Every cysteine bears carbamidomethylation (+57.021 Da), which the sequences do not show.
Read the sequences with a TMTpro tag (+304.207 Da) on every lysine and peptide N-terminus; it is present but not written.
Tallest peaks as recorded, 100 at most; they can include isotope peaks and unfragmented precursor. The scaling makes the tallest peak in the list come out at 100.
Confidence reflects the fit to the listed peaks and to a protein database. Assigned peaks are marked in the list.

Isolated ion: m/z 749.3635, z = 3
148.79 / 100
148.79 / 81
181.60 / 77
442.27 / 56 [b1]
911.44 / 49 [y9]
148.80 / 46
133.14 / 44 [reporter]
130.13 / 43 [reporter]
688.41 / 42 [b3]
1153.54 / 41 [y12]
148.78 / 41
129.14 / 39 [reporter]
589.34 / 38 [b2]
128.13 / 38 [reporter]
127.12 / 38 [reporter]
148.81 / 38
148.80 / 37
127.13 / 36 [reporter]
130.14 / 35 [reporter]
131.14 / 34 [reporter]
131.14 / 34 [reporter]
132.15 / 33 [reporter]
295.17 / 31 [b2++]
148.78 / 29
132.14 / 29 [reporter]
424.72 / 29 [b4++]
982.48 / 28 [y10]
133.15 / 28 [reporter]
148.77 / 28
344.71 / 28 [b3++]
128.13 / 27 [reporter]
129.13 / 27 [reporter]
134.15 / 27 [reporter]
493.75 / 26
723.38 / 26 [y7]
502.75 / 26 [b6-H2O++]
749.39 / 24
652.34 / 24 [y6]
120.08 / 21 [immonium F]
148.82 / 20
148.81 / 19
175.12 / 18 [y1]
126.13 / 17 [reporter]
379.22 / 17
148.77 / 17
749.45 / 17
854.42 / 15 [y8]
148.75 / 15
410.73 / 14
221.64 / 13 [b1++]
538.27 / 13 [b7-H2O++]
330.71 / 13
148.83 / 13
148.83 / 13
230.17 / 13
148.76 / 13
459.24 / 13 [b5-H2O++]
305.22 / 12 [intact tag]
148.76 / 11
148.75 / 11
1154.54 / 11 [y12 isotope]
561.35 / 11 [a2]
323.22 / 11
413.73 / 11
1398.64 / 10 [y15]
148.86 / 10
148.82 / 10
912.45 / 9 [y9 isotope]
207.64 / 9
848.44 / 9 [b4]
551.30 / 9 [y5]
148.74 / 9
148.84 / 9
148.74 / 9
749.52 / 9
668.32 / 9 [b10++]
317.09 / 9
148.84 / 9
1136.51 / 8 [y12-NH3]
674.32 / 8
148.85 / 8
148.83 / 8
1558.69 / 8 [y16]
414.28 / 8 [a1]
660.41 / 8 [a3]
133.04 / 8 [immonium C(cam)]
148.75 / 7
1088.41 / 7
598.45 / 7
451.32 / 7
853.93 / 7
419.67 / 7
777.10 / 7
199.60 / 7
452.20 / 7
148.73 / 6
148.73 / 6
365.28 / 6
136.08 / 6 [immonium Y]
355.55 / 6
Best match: HFVCSSAGNAGMATAYAAR
Posterior probability: 0.99
Modifications: only the fixed ones
Chemical formula: C89[13C]7H149N27[15N]2O29S2
Calculated monoisotopic mass: 2245.0693 Da
Matched intensity: 55%
Bond coverage: 12 of 18
Source protein: L-serine dehydratase/L-threonine deaminase (Sds, Q8VBT2)
Observed mass: 2245.069 Da
Order not shown by the fragments: S5-A7, G8-N9, A15-A18

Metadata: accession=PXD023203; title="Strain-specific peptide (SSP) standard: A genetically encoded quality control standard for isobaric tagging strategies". Species: Mus musculus. Sample details: material: liver; mixed channels: liver from 8 mouse strains (129S1/SvImJ, A/J, C57BL/6J, CAST/EiJ, NOD/ShiLtJ, NZO/HlLtJ, PWK/PhJ, WSB/EiJ). Proteolytic enzyme: trypsin. The peptide ions were fragmented by HCD; the mass spectrometer was Orbitrap Eclipse.